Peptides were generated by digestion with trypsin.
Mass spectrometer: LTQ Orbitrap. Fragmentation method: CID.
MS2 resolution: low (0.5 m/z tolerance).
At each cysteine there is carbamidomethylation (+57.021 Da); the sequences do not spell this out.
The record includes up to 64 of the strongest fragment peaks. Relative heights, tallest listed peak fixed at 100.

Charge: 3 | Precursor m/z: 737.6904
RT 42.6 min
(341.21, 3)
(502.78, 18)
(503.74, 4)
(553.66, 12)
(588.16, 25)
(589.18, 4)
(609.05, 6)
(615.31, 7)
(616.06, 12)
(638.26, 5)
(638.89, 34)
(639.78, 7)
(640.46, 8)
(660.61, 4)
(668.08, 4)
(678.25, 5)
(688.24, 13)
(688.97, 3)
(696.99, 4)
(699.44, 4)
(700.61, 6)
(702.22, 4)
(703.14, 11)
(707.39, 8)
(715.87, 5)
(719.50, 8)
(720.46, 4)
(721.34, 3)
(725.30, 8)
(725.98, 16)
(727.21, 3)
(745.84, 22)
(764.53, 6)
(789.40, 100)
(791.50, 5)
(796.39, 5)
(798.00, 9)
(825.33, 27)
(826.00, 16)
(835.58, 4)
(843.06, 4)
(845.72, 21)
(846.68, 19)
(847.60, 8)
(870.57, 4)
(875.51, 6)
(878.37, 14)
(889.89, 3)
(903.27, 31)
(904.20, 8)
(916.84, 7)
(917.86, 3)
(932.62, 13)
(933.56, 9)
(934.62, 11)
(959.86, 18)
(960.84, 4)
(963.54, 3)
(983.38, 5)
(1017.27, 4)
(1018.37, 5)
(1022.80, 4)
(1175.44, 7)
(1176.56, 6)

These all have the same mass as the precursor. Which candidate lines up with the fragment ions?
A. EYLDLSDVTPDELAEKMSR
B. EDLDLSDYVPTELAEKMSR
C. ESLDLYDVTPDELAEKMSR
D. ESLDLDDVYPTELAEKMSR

A fits best.

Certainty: near certain
Assigned peaks: y14^2+ at 789.40; y11^2+ at 638.89; y16^2+ at 903.27; y10^2+ at 588.16; y13^2+ or b13^2+ at 745.84; y15^2+ or b15^2+ at 845.72; y17^2+ at 959.86; y12^2+ at 688.24; y10 at 1175.44; y10 isotope at 1176.56; y8 at 963.54